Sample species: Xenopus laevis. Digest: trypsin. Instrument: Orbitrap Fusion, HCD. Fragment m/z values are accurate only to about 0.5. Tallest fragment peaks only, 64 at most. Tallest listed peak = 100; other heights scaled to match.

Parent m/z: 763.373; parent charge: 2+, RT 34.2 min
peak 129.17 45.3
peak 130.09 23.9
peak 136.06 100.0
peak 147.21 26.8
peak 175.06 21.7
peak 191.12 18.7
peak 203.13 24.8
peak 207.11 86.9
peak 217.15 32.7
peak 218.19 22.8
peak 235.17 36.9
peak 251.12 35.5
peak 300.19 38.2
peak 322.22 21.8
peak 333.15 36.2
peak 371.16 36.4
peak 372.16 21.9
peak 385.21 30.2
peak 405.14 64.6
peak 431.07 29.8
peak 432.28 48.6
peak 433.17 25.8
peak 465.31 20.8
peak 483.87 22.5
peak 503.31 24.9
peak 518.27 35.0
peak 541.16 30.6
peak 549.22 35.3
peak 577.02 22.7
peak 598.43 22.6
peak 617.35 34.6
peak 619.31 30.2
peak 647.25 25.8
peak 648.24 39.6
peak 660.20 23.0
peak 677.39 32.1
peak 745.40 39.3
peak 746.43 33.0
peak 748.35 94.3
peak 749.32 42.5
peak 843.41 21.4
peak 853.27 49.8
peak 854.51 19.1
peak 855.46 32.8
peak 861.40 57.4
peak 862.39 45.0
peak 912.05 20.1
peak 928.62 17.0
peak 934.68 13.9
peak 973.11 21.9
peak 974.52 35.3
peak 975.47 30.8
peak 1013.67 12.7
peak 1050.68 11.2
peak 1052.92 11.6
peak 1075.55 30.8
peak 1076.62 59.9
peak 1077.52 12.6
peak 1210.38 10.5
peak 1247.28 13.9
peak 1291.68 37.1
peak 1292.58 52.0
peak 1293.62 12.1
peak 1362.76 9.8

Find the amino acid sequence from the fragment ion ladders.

The neutral mass of the precursor (m/z 763.373, 2+) is 1524.731 Da.

From the C-terminus, the y series, with water plus one proton (19.018) as its origin:
y1 147.21: +128.19 = K/Q
y2 218.19: +70.98 = A
y3 333.15: +114.96 = D
y5 549.22: +216.07 = a gap consistent with C + L/I, or D + T, or E + S
y6 677.39: +128.17 = K/Q
y7 748.35: +70.96 = A
y8 861.40: +113.05 = L/I
y9 974.52: +113.12 = L/I
y10 1075.55: +101.03 = T
y12 1291.68: +216.13 = a gap consistent with C + L/I, or D + T, or E + S
y13 1362.76: +71.08 = A
Final y -> MH+: 162.98 = Y

We read the b series from the N-terminus, starting from a proton (1.007):
b? 235.17: +234.16 = a gap of unknown composition
b? 322.22: +87.05 = S

Across the two ladders, b 322.22 to the complement of y 1075.55: 128.98 = E

So far the sequence reads YASETLLA(K/Q)[216.07]DA(K/Q), with masses in place of the unread parts. L stands for leucine or isoleucine, which have the same mass.

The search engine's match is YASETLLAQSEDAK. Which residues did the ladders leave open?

The gap of 216.07 is SE, calculated 216.075.
The whole peptide comes to 1524.731 Da, against 1524.731 measured.

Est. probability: 99%
Peak assignments: 129.17 [y1-H2O], 147.21 [y1], 207.11 [a2], 217.15 [b2-H2O], 218.19 [y2], 235.17 [b2], 322.22 [b3], 333.15 [y3], 549.22 [y5], 647.25 [b6-H2O], 660.20 [y6-NH3], 677.39 [y6], 748.35 [y7], 749.32 [y7 isotope], 843.41 [y8-H2O], 861.40 [y8], 974.52 [y9], 1075.55 [y10], 1291.68 [y12], 1362.76 [y13]